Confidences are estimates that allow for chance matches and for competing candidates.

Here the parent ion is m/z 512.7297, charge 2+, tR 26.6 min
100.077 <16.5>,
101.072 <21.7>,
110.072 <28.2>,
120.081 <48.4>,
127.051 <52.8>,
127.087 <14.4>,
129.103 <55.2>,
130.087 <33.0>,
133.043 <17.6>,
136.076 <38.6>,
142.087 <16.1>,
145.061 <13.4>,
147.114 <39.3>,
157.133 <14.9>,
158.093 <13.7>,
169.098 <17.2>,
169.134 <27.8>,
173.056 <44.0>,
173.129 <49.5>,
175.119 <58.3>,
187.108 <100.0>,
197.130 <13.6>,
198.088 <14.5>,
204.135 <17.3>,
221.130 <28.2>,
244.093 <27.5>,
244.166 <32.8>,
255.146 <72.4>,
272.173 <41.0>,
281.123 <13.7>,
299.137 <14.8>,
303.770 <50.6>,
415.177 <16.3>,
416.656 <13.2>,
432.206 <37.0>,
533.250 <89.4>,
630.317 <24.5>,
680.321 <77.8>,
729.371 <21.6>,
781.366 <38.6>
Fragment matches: 175.119 -> y1 +R | 272.173 -> y2 +P | 432.206 -> y3 +C[Carbamidomethyl] | 533.250 -> y4 +T | 680.321 -> y5 +F | 781.366 -> y6 +T | 173.056 -> b2 +GD | 244.093 -> b3 +A | 158.093 -> y1-NH3 | 255.146 -> y2-NH3 | 415.177 -> y3-NH3 | 145.061 -> a2 | 120.081 -> Imm-F | 133.043 -> Imm-C(cam)
Top candidate: GDATFTC[Carbamidomethyl]PR, secure
Modifications: carbamidomethylation on C7
Elemental formula: C42H65N13O15S
Share of listed intensity explained: 44%
Cleavages seen: 7 of 8
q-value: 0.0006
Protein: Terribly reduced optic lobes, isoform BD (trol, A0ACD4DAU3)
Protein positions: 407-415
Taxon: Drosophila melanogaster
Neutral mass: 1023.445 Da
Order taken from the database: G1-D2

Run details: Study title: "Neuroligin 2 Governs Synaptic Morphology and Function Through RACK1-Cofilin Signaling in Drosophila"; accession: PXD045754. In terms of species, the sample is from Drosophila melanogaster. Experimental condition: extract: affinity pull-down. Protease used: trypsin. Fragment spectra were generated by HCD and measured on Q Exactive.